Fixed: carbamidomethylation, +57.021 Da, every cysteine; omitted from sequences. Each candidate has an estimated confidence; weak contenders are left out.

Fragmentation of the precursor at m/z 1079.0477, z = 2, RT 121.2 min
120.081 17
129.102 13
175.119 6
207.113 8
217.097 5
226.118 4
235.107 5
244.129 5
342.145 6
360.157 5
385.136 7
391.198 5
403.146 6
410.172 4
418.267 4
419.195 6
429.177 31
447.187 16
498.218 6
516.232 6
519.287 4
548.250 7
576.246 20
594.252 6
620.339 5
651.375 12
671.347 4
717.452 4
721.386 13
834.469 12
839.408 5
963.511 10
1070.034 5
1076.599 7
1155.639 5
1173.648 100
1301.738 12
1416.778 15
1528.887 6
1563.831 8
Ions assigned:
y1	175.119
y5	519.287
y6	620.339
y7	721.386
y8	834.469
y9	963.511
y10	1076.599
y11	1173.648
y12	1301.738
y12 2+	651.375
y13	1416.778
y14	1563.831
b3	360.157
b4	447.187
b5	594.252
y11-H2O	1155.639
b3-H2O	342.145
b4-H2O	429.177
b5-H2O	576.246
b15-H2O 2+	839.408
a4	419.195
parent-H2O 2+	1070.034
FS-CO internal	207.113
FS-H2O internal	217.097
FS internal	235.107
DK internal	244.129
FDK internal	391.198
FFD internal	410.172
imm. F	120.081
Ranked matches:
1) [-17.0265]-QTFSFFDKPLEITTGSLSR - 99%
Modifications: cyclisation to pyroglutamate on the N-terminus | Molecular formula: C99H149N23O31 | Calculated monoisotopic mass: 2156.0790 Da | Precursor error: +0.9 ppm | Backbone bonds with an ion: 13 of 18 | Measured neutral mass: 2156.081 Da

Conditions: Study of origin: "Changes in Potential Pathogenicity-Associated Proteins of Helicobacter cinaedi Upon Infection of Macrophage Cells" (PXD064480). Sample organism: Helicobacter cinaedi CCUG 18818 = ATCC BAA-847. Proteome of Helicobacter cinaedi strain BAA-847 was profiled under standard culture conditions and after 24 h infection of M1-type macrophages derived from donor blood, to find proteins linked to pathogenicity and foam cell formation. Conditions of this sample: strain: ATCC BAA-847. The peptides result from digestion with trypsin. For these measurements the instrument was Q Exactive HF.